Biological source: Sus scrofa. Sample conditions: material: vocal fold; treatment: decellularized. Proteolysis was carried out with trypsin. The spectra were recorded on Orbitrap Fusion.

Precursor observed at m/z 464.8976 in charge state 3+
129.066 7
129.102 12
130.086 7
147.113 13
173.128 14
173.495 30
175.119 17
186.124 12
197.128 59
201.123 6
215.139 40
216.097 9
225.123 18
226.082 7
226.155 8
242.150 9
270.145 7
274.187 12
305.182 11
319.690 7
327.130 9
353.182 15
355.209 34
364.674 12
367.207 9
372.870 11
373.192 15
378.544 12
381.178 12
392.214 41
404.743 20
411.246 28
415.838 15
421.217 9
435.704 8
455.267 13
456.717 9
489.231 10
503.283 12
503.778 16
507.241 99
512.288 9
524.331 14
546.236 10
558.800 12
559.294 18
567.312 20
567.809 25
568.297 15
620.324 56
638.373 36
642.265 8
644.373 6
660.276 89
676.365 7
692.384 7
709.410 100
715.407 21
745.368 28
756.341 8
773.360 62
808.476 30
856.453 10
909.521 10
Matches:
1) ERVC[Carboxymethyl]NLIDSGTK (99%)
Modified residues: carboxymethylation on C4 | Chemical formula: C56H97N17O22S | Explained intensity: 35% | Observed mass: 1391.671 Da | Order not fixed by the main ion series: E1-C4, G10-T11
Explained peaks:
129.066 7 n/a
129.102 12 y1-H2O
130.086 7 y1-NH3
147.113 13 y1
173.128 14 n/a
173.495 30 n/a
175.119 17 n/a
186.124 12 n/a
197.128 59 n/a
201.123 6 n/a
215.139 40 n/a
216.097 9 n/a
225.123 18 n/a
226.082 7 n/a
226.155 8 n/a
242.150 9 n/a
270.145 7 n/a
274.187 12 n/a
305.182 11 y3
319.690 7 n/a
327.130 9 n/a
353.182 15 n/a
355.209 34 n/a
364.674 12 n/a
367.207 9 y7(2+)
372.870 11 n/a
373.192 15 n/a
378.544 12 n/a
381.178 12 n/a
392.214 41 y4
404.743 20 n/a
411.246 28 n/a
415.838 15 n/a
421.217 9 n/a
435.704 8 n/a
455.267 13 n/a
456.717 9 n/a
489.231 10 y5-H2O
503.283 12 n/a
503.778 16 n/a
507.241 99 y5
512.288 9 n/a
524.331 14 n/a
546.236 10 b4
558.800 12 n/a
559.294 18 n/a
567.312 20 n/a
567.809 25 n/a
568.297 15 n/a
620.324 56 y6
638.373 36 n/a
642.265 8 b5-H2O
644.373 6 n/a
660.276 89 b5
676.365 7 n/a
692.384 7 n/a
709.410 100 n/a
715.407 21 n/a
745.368 28 a6
756.341 8 b6-NH3
773.360 62 b6
808.476 30 n/a
856.453 10 n/a
909.521 10 n/a
Another precursor seems to contribute: ELQNTVANLHVR, charge 3, m/z 465.26; its peaks: 175.119 (y1); 274.187 (y2); 411.246 (y3); 524.331 (y4); 638.373 (y5); 709.410 (y6); 808.476 (y7); 909.521 (y8)